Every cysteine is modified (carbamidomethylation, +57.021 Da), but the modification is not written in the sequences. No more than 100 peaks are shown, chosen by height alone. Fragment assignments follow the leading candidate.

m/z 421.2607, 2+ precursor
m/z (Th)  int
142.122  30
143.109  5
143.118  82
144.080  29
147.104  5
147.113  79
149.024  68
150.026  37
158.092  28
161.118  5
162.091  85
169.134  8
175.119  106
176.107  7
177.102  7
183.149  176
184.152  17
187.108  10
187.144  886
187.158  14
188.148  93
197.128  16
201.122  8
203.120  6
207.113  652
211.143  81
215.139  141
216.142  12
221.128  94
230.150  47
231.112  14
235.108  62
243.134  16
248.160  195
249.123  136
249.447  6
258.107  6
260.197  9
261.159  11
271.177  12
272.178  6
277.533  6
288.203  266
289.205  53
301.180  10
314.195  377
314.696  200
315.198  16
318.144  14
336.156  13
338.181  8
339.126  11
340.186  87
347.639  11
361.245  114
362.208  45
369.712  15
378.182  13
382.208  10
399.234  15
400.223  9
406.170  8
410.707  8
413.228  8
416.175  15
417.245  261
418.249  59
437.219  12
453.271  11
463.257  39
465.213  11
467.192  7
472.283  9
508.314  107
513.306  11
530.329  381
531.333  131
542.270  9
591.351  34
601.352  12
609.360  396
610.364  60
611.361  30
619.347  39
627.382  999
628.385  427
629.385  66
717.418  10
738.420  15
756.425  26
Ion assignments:
  158.092 y1-NH3
  175.119 y1
  183.149 internal-LP-CO
  184.152 internal-LP-CO 13C
  187.144 a2
  188.148 a2 13C
  197.128 b2-H2O
  211.143 internal-LP
  215.139 b2
  216.142 b2 13C
  243.134 internal-LE
  271.177 y2-NH3
  288.203 y2
  289.205 y2 13C
  314.195 y5^2+
  314.696 y5^2+ 13C
  315.198 y5^2+ 13C2
  340.186 internal-PLE
  399.234 y3-H2O
  400.223 y3-NH3
  417.245 y3
  418.249 y3 13C
  453.271 internal-LPLE
  513.306 y4-NH3
  530.329 y4
  531.333 y4 13C
  627.382 y5
  628.385 y5 13C
  629.385 y5 13C2
Shortlist:
- TLPLEIR - fair, 70%
- TIPLEIR - speculative, 25%
These differ only by I and L, which have the same mass.
Looks chimeric with: SFTFITK, 2+, precursor 422.23. Ions: y1 147.113, b2 235.108, y2 248.160, b3 336.156, y3 361.245, y4 508.314, y5 609.360, y6 756.425

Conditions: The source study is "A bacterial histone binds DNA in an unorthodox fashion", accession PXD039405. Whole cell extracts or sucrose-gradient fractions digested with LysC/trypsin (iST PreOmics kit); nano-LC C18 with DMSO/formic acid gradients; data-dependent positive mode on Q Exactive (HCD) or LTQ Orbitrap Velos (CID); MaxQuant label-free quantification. Protein digestion was performed with trypsin. Peptides were fragmented with HCD.